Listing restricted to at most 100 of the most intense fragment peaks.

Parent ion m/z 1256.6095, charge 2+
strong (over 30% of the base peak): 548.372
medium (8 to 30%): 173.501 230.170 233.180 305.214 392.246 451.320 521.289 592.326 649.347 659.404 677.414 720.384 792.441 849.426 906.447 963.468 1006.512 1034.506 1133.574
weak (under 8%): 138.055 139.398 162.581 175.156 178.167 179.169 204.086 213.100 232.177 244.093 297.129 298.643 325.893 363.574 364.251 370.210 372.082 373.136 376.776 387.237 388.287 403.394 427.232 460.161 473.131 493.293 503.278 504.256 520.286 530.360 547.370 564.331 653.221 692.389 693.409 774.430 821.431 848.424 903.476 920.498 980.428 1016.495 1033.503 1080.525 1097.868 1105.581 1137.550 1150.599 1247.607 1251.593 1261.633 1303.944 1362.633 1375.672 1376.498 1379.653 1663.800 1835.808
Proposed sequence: (+304.21)-SEAGAEGGAVQNGC(+57.02)QDEPK(+304.21)
How sure: 0.99
Other possibilities: -
Elemental formula: C90[13C]14H168N26[15N]4O39S | Intensity explained: 81% | Backbone bonds with an ion: 18 of 18 | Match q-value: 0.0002 | Protein match: Adenylate cyclase type 9 (Adcy9, M0R5U4) | Location: 641-659 | Measured neutral mass: 2511.204 Da | Order not fixed by the main ion series: none
Peaks accounted for:
451.32 → y_1 +K(+304.21)
548.37 → y_2 +P
677.41 → y_3 +E
792.44 → y_4 +D
920.50 → y_5 +Q
1080.53 → y_6 +C(+57.02)
1137.55 → y_7 +G
1251.59 → y_8 +N
1379.65 → y_9 +Q
1663.80 → y_13
392.25 → b_1 +(+304.21)-S
521.29 → b_2 +E
592.33 → b_3 +A
649.35 → b_4 +G
720.38 → b_5 +A
849.43 → b_6 +E
906.45 → b_7 +G
963.47 → b_8 +G
1034.51 → b_9 +A
1133.57 → b_10 +V
1261.63 → b_11 +Q
1375.67 → b_12 +N
1835.81 → b_16
530.36 → y_2-H2O
659.40 → y_3-H2O
774.43 → y_4-H2O
903.48 → y_5-NH3
1362.63 → y_9-NH3
503.28 → b_2-H2O
1016.50 → b_9-H2O
364.25 → a_1
493.29 → a_2
564.33 → a_3
692.39 → a_5
821.43 → a_6
1006.51 → a_9
1105.58 → a_10
1247.61 → parent-H2O^2
244.09 → QD internal
373.14 → QDE internal
460.16 → QNGC(+57.02) internal
305.21 → whole tag

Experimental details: This one is from Rattus norvegicus. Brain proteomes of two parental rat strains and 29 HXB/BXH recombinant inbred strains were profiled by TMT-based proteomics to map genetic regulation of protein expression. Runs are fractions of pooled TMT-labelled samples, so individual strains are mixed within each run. The sample: material: whole brain. Enzymatic digestion was performed using trypsin. Acquisition details: instrument Orbitrap Fusion, fragmentation HCD.